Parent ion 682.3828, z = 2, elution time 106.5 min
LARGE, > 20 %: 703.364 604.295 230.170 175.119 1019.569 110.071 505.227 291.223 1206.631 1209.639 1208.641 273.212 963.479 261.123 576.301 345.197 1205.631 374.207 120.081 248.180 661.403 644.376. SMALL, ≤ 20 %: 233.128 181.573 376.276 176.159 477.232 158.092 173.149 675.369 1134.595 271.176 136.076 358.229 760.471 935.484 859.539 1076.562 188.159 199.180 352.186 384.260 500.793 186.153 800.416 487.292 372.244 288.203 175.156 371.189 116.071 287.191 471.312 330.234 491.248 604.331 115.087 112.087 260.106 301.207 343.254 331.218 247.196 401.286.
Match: (+229.16)-DC(+57.02)VVPYLLR
P(correct): 99%
Mods: a TMT 6/10/11-plex tag on the N-terminus and carbamidomethylation on C2; Error: -1.6 ppm; Bonds covered: 8 of 8; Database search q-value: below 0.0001; From protein: Phosphatidylinositol 4-kinase alpha (Pi4ka, E9Q3L2); Position in protein: 97-105; Organism: Mus musculus; Observed mass: 1362.751 Da
Peak identities:
- 112.09: immonium R-NH3
- 136.08: immonium Y
- 158.09: y1-NH3
- 175.12: y1
- 230.17: whole tag
- 233.13: int PY-CO
- 260.11: int C(+57.02)V
- 261.12: int PY
- 271.18: y2-NH3
- 288.20: y2
- 345.20: b1
- 374.21: int PYL
- 384.26: y3-NH3
- 401.29: y3
- 477.23: a2
- 487.29: int PYLL
- 505.23: b2
- 576.30: a3
- 604.30: b3
- 644.38: y5-NH3
- 661.40: y5
- 675.37: a4
- 703.36: b4
- 760.47: y6
- 800.42: b5
- 859.54: y7
- 935.48: a6
- 963.48: b6
- 1019.57: y8
- 1076.56: b7

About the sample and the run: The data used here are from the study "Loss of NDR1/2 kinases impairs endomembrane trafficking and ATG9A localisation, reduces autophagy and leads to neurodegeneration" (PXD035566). The origin of the sample is Mus musculus. The study asks how loss of the kinases NDR1 and NDR2 in neurons affects brain proteostasis, endocytosis and autophagy. Hippocampi from five neuron-specific Ndr1/2 double knockout mice and five control littermates at postnatal day 20 were TMT 10-plex labelled and analysed for total proteome and phosphoproteome. Only two runs are deposited: one high-pH fraction of the total proteome acquired with two fragmentation methods. Conditions of this sample: strain: C57BL/6J background; material: hippocampus; time: postnatal day 20; extract: total proteome (phospho-enrichment flow-through), high-pH reversed-phase fraction; tmt mix: 5 control and 5 Ndr1/2 double knockout hippocampi; fraction: high-pH fraction 4. Peptides were generated by digestion with trypsin. Acquired on Orbitrap Eclipse with HCD.